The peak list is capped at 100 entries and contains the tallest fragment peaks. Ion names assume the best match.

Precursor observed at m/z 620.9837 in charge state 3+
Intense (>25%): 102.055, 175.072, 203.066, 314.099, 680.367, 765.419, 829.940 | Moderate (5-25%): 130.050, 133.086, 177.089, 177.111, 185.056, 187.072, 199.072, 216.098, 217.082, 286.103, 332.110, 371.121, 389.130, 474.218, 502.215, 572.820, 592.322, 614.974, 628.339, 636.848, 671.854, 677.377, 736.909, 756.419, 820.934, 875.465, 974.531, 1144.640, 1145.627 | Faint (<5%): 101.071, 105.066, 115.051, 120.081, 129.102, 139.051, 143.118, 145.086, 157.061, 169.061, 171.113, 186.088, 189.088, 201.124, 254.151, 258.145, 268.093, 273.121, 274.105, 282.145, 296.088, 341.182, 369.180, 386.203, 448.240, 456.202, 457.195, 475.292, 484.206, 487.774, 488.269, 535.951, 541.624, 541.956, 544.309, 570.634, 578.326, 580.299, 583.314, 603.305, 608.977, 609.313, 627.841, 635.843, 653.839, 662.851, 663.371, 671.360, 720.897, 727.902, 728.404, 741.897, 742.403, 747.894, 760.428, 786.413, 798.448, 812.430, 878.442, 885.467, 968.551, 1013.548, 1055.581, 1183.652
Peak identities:
m/z 177.089: y2
m/z 475.292: y5
m/z 760.428: y7
m/z 875.465: y8
m/z 974.531: y9
m/z 487.774: y9^2
m/z 544.309: y10^2
m/z 1144.640: y11
m/z 572.820: y11^2
m/z 636.848: y12^2
m/z 680.367: y13^2
m/z 736.909: y14^2
m/z 765.419: y15^2
m/z 829.940: y16^2
m/z 203.066: b2
m/z 332.110: b3
m/z 389.130: b4
m/z 502.215: b5
m/z 627.841: y12-18^2
m/z 628.339: y12-17^2
m/z 671.360: y13-18^2
m/z 671.854: y13-17^2
m/z 727.902: y14-18^2
m/z 728.404: y14-17^2
m/z 756.419: y15-18^2
m/z 820.934: y16-18^2
m/z 185.056: b2-18
m/z 314.099: b3-18
m/z 371.121: b4-18
m/z 484.206: b5-18
m/z 175.072: a2
m/z 474.218: a5
m/z 614.974: parent-18^3
m/z 143.118: int GL-28
m/z 169.061: int EG-18
m/z 171.113: int GL
m/z 186.088: int QG
m/z 187.072: int EG
m/z 189.088: int SE-28
m/z 199.072: int SE-18
m/z 201.124: int LS
m/z 216.098: int SQ
m/z 217.082: int SE
m/z 258.145: int EK
m/z 273.121: int SQG
m/z 274.105: int SEG
m/z 386.203: int GLSQ
m/z 101.071: imm(Q)
m/z 102.055: imm(E)
Likeliest peptide: DSEGLSQGLVDREKGLSA (confidence 0.99)
PTMs: none
Molecular formula: C76H129N23O31
Matched intensity: 79%
Protein: Chromogranin-A (CHGA, P10645)
Protein positions: 202-219
Species: Homo sapiens
Observed mass: 1859.929 Da
Residues the ladder does not order: D1-S2, R12-E13, K14-L16, S17-A18

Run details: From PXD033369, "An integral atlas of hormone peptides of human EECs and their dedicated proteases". Material from Homo sapiens was analysed. Conditions of this sample: genotype: wild type. No protease was used to prepare these peptides. Tandem mass spectra were obtained on Orbitrap Exploris 480.